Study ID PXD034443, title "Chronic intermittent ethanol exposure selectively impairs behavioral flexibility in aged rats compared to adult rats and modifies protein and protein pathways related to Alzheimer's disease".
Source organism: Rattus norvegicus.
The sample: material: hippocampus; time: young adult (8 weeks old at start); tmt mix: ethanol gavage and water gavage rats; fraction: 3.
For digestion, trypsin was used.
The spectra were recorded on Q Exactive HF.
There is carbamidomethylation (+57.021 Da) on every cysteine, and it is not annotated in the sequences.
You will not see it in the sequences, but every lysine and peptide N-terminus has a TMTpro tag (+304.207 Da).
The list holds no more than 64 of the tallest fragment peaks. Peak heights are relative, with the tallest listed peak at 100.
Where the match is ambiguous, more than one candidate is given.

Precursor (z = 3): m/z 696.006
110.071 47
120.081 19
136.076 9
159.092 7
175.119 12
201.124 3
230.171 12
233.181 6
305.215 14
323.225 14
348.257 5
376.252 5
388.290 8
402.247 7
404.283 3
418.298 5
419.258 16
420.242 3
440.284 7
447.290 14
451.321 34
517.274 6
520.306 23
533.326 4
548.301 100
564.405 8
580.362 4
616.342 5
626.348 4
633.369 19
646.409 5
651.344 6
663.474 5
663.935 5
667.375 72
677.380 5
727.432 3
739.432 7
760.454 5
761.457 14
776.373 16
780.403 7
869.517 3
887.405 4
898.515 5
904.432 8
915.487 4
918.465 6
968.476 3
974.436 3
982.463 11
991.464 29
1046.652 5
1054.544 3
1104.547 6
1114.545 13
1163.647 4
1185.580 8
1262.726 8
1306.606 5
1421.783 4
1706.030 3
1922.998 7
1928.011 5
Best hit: AAWM[Oxidation]SDISQCVDNIR - confident
Chemical formula: C81[13C]7H141N23[15N]2O29S2
Calculated monoisotopic mass: 2084.9944 Da
Bond coverage: 12 of 14
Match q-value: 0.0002
Neutral mass: 2084.996 Da
Order not fixed by the main ion series: S5-D6, N13-I14
Annotation: 991.464 y8; 633.369 b3; 776.373 y6; 305.215 whole tag; 447.290 b2; 175.119 y1; 982.463 b6; 904.432 y7; 780.403 b4; 159.092 imm(W); 402.247 y3; 918.465 b6-CH4SO; 517.274 y4; 1104.547 y9; 616.342 y5; 376.252 b1; 348.257 a1; 1306.606 y11; 887.405 y7-NH3; 974.436 y8-NH3